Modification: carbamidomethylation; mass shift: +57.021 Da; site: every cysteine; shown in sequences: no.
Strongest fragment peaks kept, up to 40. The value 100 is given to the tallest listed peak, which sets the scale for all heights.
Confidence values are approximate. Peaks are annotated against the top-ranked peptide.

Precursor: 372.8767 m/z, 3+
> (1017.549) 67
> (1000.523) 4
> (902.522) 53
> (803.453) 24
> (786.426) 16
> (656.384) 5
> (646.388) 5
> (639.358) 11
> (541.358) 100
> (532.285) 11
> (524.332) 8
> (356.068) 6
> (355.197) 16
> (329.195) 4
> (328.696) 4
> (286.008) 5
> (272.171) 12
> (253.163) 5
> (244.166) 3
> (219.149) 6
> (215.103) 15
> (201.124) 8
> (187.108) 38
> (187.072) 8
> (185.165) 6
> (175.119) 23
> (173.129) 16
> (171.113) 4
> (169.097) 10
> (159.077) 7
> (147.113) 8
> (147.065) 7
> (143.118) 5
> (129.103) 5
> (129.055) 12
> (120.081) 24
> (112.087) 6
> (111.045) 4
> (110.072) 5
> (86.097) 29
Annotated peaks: 175.119 = y1 +R, 272.171 = y2 +P, 541.358 = y4 +LR, 656.384 = y5 +D, 328.696 = y5++, 803.453 = y6 +F, 902.522 = y7 +V, 1017.549 = y8 +D, 215.103 = b2 +VD, 524.332 = y4-NH3, 639.358 = y5-NH3, 786.426 = y6-NH3, 1000.523 = y8-NH3, 187.108 = a2, 532.285 = int. FDLR, 86.097 = Imm-L/I, 112.087 = Imm-R-NH3, 120.081 = Imm-F
Match: VDVFDLRPR
Posterior probability: 0.99
Runners-up: none
PTMs: none
Chemical formula: C50H81N15O14
Calculated mass: 1115.6087 Da
Precursor error: -0.4 ppm
Bonds covered: 7 of 8
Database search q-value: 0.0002
Neutral mass: 1115.608 Da
Residues whose order the peaks leave open: L6-R7

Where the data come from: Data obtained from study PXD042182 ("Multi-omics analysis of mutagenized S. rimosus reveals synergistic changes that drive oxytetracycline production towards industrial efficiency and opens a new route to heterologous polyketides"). Derived from Streptomyces rimosus subsp. rimosus. Conditions of this sample: material: cells. Proteins were proteolysed with trypsin. The measurements were made on Q Exactive HF. Fragment peaks have been charge-reduced to 1+ wherever their charge could be determined.